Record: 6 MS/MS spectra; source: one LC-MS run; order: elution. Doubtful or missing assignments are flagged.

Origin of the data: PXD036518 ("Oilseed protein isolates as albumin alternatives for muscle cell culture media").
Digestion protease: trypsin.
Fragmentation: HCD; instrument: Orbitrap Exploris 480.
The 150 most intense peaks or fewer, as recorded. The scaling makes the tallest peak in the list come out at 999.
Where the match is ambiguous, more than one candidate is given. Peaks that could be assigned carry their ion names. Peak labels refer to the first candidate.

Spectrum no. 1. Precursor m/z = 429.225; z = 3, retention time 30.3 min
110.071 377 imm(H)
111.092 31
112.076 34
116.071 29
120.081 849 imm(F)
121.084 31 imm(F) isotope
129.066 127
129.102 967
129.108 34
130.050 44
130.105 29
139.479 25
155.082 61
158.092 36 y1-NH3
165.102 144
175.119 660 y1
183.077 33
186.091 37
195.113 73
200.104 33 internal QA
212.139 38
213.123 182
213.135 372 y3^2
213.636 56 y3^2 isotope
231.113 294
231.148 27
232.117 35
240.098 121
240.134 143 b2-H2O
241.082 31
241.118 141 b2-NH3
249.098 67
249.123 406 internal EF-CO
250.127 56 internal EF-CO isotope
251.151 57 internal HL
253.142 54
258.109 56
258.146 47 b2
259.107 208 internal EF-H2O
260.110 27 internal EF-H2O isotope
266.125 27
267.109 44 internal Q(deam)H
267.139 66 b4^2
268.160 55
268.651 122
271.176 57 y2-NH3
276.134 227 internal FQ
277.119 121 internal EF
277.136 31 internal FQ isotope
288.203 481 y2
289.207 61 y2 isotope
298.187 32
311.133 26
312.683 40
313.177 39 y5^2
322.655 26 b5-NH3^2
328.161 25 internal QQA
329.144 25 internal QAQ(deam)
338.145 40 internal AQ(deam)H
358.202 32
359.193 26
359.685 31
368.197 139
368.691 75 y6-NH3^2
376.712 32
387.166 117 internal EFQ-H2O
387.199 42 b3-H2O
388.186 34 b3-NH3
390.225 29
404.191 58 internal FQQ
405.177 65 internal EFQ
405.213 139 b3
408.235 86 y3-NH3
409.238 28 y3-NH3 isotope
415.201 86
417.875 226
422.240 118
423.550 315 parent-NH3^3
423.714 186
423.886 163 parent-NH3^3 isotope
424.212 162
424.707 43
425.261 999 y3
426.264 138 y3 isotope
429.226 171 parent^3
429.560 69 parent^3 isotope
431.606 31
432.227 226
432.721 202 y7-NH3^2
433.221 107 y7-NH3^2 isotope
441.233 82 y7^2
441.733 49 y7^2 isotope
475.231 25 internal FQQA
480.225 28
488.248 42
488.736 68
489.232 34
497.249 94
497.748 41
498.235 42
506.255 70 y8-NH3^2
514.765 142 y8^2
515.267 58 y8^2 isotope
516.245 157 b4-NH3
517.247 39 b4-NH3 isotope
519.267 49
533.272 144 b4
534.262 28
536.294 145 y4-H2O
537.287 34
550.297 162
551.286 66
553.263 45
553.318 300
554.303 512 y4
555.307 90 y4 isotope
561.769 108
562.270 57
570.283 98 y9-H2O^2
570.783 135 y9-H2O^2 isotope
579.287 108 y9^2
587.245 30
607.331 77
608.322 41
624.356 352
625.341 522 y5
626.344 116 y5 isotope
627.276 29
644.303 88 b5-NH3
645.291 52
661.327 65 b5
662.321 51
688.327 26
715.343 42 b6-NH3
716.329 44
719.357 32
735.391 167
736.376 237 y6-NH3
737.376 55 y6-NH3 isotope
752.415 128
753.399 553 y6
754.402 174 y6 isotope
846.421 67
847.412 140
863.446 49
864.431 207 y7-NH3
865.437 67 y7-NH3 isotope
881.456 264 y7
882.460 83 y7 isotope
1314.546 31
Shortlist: {"KEFQQAQ(deam)HLR": "uncertain", "KEFQQ(deam)AQHLR": "uncertain"}
The site of the modification is ambiguous.

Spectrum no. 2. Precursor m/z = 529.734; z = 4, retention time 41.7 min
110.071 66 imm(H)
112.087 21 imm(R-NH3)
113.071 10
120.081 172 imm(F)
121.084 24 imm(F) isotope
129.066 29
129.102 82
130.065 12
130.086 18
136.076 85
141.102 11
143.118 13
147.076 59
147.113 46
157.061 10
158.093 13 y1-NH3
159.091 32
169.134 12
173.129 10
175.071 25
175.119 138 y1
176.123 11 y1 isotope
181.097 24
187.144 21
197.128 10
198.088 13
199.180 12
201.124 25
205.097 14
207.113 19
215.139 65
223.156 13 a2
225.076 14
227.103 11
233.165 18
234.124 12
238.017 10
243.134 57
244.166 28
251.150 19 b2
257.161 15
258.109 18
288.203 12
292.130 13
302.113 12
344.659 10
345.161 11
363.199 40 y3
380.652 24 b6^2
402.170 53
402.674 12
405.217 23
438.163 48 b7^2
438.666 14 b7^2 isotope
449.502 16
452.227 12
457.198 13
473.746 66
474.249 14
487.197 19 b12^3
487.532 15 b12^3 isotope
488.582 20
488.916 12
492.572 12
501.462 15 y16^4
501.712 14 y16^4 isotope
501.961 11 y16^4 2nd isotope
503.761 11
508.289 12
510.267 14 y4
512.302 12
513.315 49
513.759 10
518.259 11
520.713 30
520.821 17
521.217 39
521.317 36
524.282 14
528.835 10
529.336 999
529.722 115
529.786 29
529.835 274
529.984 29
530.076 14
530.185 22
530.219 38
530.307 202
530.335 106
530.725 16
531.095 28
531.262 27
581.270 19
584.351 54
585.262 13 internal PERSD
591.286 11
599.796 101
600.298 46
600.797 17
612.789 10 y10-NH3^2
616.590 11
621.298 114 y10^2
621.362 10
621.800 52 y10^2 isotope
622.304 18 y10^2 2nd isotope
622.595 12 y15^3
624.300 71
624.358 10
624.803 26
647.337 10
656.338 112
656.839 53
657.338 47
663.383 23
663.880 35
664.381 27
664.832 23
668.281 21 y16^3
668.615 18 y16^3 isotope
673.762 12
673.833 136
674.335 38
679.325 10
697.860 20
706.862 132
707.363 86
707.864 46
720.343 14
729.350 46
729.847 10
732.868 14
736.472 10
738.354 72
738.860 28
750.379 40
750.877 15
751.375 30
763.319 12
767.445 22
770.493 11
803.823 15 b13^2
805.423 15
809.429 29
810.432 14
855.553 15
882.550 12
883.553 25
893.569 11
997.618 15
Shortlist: {"LHENIDDPERSDFFSTR plus a potassium ion in place of a proton (+37.956 Da), site not determined": "probable", "IHENIDDPERSDFFSTR, carrying a potassium ion in place of a proton (+37.956 Da) at an undetermined site": "outside chance"}
The sequence fits with Ile and with Leu.

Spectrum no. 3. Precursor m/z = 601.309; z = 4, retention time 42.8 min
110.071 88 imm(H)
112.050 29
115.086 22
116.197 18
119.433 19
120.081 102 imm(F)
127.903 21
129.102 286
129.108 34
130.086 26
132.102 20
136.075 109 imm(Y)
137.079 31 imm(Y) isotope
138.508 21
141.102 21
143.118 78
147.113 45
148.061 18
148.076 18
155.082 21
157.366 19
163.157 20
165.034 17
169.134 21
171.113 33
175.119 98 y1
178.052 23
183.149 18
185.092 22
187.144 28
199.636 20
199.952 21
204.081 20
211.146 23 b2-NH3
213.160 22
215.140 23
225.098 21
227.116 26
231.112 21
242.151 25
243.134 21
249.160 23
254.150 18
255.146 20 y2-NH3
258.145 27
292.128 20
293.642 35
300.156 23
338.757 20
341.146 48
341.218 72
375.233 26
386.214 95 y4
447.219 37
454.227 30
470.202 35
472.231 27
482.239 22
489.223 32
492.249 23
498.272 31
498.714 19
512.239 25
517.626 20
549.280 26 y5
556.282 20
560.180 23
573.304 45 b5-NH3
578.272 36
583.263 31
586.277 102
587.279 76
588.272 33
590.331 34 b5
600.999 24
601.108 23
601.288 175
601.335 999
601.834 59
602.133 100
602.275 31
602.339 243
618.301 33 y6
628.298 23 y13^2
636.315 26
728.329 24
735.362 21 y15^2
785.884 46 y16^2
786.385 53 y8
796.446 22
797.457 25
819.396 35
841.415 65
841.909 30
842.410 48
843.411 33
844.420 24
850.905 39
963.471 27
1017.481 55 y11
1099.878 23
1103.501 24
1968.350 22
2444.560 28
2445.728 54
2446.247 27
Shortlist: {"VKFNTIETTLTHSSGPAS(-h2o)YGGPR": "favoured", "VKFNTIETTLTHS(-h2o)SGPASYGGPR": "outside chance", "VKFNTIETTLTHSS(-h2o)GPASYGGPR": "outside chance"}
The site of the modification is ambiguous.

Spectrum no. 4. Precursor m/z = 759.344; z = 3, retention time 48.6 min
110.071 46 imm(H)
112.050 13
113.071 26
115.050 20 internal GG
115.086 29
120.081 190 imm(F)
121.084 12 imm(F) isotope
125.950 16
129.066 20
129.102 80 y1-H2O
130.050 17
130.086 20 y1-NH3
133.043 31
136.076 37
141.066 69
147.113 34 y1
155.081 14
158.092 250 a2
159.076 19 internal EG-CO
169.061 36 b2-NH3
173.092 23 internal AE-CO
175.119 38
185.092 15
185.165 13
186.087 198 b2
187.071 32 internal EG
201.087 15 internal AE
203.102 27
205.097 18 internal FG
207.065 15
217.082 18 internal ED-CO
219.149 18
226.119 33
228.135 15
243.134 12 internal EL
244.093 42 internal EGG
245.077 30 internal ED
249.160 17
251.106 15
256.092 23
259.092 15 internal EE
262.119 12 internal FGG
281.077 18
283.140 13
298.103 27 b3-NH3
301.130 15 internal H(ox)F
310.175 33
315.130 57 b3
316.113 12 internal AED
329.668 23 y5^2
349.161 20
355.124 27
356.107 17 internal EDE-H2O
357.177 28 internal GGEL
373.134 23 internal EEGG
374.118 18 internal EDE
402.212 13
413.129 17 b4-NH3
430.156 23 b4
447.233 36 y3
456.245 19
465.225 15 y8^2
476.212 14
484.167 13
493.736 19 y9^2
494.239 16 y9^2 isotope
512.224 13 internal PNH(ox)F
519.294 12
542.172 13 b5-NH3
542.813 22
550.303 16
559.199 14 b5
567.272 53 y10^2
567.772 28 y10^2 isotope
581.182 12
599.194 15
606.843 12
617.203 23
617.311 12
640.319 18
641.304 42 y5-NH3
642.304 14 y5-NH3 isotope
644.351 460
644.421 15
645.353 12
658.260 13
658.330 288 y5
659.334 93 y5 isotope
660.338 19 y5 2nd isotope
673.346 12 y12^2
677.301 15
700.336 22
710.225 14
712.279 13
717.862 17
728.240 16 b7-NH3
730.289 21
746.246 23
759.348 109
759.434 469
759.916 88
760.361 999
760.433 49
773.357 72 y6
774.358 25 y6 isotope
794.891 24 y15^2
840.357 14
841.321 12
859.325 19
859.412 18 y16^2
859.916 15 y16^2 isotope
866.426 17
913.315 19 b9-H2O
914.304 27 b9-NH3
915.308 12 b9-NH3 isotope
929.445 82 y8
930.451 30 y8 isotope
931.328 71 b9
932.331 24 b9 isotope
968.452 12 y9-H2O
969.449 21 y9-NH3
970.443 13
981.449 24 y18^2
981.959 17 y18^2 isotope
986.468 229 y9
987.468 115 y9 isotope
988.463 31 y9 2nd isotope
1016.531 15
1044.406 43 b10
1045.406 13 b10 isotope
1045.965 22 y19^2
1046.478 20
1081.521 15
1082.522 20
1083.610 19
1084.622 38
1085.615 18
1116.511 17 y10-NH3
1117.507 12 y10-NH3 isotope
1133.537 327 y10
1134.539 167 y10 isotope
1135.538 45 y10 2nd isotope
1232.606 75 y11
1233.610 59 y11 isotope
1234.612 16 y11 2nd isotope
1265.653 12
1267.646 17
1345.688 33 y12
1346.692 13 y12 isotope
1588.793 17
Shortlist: {"NAEDEEGGELVFGGVDPNH(ox)FK": "uncertain"}

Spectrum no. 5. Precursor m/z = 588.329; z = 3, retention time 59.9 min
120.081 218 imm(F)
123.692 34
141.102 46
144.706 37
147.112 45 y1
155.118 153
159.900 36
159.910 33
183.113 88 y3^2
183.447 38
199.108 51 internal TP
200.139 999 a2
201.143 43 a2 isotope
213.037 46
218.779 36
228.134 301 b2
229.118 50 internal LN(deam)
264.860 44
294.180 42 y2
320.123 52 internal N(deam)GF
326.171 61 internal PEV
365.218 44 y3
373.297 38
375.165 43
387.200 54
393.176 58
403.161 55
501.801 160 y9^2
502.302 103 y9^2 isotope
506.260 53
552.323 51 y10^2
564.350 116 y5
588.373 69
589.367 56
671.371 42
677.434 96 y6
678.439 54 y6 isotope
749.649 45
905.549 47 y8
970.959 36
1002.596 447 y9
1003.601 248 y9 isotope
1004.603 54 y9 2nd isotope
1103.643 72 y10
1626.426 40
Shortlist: {"NILN(deam)GFTPEVLAKAFK": "probable"}

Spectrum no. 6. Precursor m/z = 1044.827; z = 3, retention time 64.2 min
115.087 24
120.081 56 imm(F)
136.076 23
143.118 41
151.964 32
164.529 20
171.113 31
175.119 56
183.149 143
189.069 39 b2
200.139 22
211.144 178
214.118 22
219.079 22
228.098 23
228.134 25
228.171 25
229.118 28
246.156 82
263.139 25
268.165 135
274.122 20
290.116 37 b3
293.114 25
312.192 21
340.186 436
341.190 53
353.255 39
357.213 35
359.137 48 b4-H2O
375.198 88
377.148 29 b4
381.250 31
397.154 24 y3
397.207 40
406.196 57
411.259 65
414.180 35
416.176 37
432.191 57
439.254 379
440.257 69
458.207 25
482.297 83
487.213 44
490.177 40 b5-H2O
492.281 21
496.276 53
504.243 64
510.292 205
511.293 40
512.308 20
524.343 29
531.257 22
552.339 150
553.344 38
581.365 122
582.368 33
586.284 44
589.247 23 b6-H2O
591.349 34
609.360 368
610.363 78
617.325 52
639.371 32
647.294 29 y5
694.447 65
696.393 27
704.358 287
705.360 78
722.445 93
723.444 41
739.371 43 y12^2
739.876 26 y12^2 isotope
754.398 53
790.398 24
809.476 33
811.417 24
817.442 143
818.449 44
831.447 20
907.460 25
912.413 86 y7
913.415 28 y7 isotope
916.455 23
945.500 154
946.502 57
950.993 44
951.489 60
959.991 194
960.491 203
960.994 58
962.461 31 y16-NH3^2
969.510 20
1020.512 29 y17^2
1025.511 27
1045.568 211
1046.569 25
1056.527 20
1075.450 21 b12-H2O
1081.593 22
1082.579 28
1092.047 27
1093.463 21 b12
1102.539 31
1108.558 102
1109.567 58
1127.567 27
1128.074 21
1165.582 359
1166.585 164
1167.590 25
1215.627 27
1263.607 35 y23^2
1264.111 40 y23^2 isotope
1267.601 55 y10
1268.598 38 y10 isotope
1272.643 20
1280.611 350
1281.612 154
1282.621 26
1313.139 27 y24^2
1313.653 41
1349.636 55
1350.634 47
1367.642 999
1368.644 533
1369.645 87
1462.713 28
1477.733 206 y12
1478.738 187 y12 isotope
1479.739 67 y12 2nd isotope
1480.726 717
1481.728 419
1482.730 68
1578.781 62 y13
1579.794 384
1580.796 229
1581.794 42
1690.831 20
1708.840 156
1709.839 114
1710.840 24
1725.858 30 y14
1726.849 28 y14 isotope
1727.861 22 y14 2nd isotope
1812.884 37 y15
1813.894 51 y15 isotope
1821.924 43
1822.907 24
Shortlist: {"MGTSMVDSAAAAVQSFTPINQIHQHLC(cam)AF": "probable"}